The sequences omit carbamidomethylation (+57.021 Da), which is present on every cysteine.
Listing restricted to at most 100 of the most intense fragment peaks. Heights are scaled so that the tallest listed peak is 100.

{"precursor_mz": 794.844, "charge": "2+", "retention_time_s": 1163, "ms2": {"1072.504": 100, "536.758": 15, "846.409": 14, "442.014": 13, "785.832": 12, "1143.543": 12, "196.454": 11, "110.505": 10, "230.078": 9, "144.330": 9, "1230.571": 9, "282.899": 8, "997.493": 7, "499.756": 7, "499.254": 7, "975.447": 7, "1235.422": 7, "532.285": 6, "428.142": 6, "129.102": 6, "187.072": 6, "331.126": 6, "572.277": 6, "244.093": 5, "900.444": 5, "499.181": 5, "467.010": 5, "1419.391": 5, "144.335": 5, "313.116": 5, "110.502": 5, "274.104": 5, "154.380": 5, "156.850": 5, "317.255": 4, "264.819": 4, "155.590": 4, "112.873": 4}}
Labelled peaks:
y4 532.285
y7 +GEQ 846.409
y8 +E 975.447
y9 +P 1072.504
y9²⁺ 536.758
y10 +A 1143.543
y10²⁺ 572.277
y11 +S 1230.571
b3 +DGG 230.078
b5-H2O 428.142
b6-H2O 499.181
int(GE) 187.072
int(GGE) 244.093
int(GES) 274.104
int(GGES) 331.126
Leading candidate: DGGESAPEGEQQTQR
Assignment confidence: 99%
Modified residues: none | Calculated monoisotopic mass: 1587.6761 Da | Cleavages seen: 7 of 14 | Stretches of unproven order: D1-G3, G9-Q11, Q12-R15

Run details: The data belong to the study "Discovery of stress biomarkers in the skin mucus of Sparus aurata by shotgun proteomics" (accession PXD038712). Sampled organism(s): Sparus aurata. Sample details: material: skin mucus; treatment: hypoxia. Protease: trypsin. Spectra were acquired on Q Exactive.